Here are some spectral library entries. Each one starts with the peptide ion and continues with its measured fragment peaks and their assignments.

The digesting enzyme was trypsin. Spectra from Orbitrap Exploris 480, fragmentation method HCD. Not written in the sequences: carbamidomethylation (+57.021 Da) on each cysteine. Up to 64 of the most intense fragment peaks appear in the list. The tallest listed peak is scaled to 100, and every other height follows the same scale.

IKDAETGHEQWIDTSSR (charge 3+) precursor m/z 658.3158
110.071 <4.0> = imm H
129.102 <100.0>
159.091 <3.2> = imm W
166.113 <1.8>
175.119 <3.6> = y1
187.070 <2.0> = DA internal
197.164 <1.9>
225.159 <1.7> = b2-NH3
242.186 <9.5> = b2
244.128 <1.8> = KD internal
272.124 <2.7>
343.161 <2.2>
349.183 <2.3> = y3
357.213 <3.8> = b3
412.715 <1.7>
426.714 <1.7> = b8 2+
450.229 <14.5> = y4
483.193 <1.8>
491.234 <2.6> = b9 2+
498.721 <3.3>
555.263 <4.2> = b10 2+
565.256 <19.0> = y5
583.245 <2.7>
591.761 <2.3>
611.240 <3.3>
614.620 <1.8>
614.947 <6.8>
620.621 <23.7> = y16 3+
626.848 <2.3>
629.792 <5.5> = y10 2+
634.306 <4.0>
637.331 <6.0>
648.303 <4.7> = b11 2+
648.792 <2.6>
649.358 <4.9>
649.815 <4.2>
652.314 <1.8> = parent-H2O 3+
652.645 <3.6> = parent-NH3 3+
678.340 <15.1> = y6
708.827 <10.2> = y12 2+
739.329 <1.9>
740.282 <4.5>
764.344 <3.6> = y13-H2O 2+
773.349 <6.3> = y13 2+
799.862 <1.8> = y14-H2O 2+
808.867 <15.3> = y14 2+
852.413 <2.3> = b8
857.378 <7.5> = y15-H2O 2+
857.872 <11.2> = y15-NH3 2+
864.420 <16.1> = y7
866.381 <81.3> = y15 2+
868.344 <6.2>
921.920 <2.0> = y16-NH3 2+
930.429 <14.8> = y16 2+
975.459 <2.1> = y8-NH3
981.462 <1.9> = b9
992.477 <10.9> = y8
1054.423 <2.5>
1109.525 <1.8> = b10
1121.520 <9.9> = y9
1167.503 <2.5>
1258.576 <1.9> = y10
1282.530 <2.5>
1315.597 <2.7> = y11
Conf.: very strong

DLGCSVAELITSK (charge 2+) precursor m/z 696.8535
104.053 <9.2>
120.081 <64.2>
129.102 <14.5> = y1-H2O
130.086 <7.4> = y1-NH3
133.043 <9.9> = imm C(cam)
147.112 <24.4> = y1
183.149 <10.8>
184.108 <5.2>
201.123 <52.9> = a2
211.143 <6.4>
212.102 <33.6>
218.058 <5.4>
229.118 <23.0> = b2
233.164 <44.2>
234.143 <5.3> = y2
260.196 <8.6>
261.159 <13.2>
286.139 <12.2> = b3
303.164 <5.5>
313.150 <16.8>
326.170 <5.9>
332.194 <8.2>
335.191 <15.7> = y3
430.188 <9.0>
439.254 <6.5>
442.265 <23.4>
448.277 <6.9> = y4
465.725 <8.0>
470.333 <29.0>
558.292 <35.3>
567.304 <100.0>
601.378 <5.2>
640.838 <8.5>
658.394 <32.2>
664.269 <7.9>
669.359 <7.2>
673.387 <17.1>
690.400 <8.0> = y6
733.353 <21.0>
761.441 <31.5> = y7
786.473 <8.6>
821.456 <27.5>
830.436 <6.9>
831.377 <5.3>
832.419 <6.4>
859.369 <41.6>
860.358 <7.4>
860.509 <10.6> = y8
874.409 <5.7>
883.522 <40.5>
901.464 <8.5>
922.505 <44.5>
930.445 <5.6>
947.539 <27.6> = y9
958.440 <30.0>
984.567 <8.3>
1036.549 <33.9>
1053.486 <7.7>
1105.506 <12.0>
1107.564 <9.7> = y10
1131.647 <7.4>
1133.600 <59.6>
1164.591 <25.8> = y11
1206.558 <9.3>
Conf.: very strong